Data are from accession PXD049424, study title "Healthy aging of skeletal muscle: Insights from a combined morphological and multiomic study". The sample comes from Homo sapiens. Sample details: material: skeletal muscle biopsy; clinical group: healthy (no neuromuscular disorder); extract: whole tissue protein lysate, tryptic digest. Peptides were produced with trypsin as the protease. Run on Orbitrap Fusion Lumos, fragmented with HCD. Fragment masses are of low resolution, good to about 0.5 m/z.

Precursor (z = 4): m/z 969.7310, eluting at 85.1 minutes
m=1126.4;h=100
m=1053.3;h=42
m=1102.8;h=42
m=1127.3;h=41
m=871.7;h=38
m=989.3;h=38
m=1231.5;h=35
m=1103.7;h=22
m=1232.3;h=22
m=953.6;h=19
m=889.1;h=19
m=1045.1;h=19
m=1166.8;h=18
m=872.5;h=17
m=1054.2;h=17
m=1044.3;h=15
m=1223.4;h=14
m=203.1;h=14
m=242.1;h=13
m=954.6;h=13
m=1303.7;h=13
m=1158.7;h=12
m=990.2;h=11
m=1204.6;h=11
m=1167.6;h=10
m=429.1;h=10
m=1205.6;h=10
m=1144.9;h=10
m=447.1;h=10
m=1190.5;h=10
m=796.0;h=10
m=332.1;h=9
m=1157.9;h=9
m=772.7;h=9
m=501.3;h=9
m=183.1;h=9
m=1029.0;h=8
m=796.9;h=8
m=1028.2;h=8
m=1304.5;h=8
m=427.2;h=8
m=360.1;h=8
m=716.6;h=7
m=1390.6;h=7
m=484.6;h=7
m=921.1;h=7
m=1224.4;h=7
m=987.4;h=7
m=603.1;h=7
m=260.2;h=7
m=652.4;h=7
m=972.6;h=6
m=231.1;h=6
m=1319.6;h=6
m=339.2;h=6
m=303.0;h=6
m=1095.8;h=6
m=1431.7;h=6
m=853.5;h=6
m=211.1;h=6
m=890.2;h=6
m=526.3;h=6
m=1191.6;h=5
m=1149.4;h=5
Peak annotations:
- 1053.3: y19(2+)
- 1102.8: y20(2+)
- 989.3: y18(2+)
- 953.6: y17(2+)
- 889.1: y16(2+)
- 1166.8: y21(2+)
- 1223.4: y22(2+)
- 203.1: a2
- 242.1: y2-H2O
- 1303.7: b11
- 1204.6: y10
- 1205.6: y10 iso1
- 1144.9: y30(3+)
- 1190.5: b10
- 796.0: y14(2+)
- 332.1: b3
- 501.3: y4
- 1304.5: b11 iso1
- 427.2: b4-H2O
- 360.1: y6(2+)
- 716.6: b12(2+)
- 1390.6: y12
- 987.4: y8-NH3
- 603.1: y10(2+)
- 260.2: y2
- 652.4: b11(2+)
- 972.6: y26(3+)
- 231.1: b2
- 1319.6: y11
- 1431.7: b12
- 853.5: y15(2+)
- 1191.6: b10 iso1
Interpretation: MVTLMQEKNDLQLQVQAEADSLADAEERCDQLIK
ID confidence: 0.99
PTMs: none; Theoretical neutral mass: 3874.8751 Da; Error: +5.1 ppm; Intensity explained: 44%; Cleavages seen: 21 of 33; Protein: Myosin-1 (MYH1, P12882); Stretches of unproven order: M1-V2, M5-K8, N9-D10, S21-L22, A25-R28, C29-D30, Q31-L32, I33-K34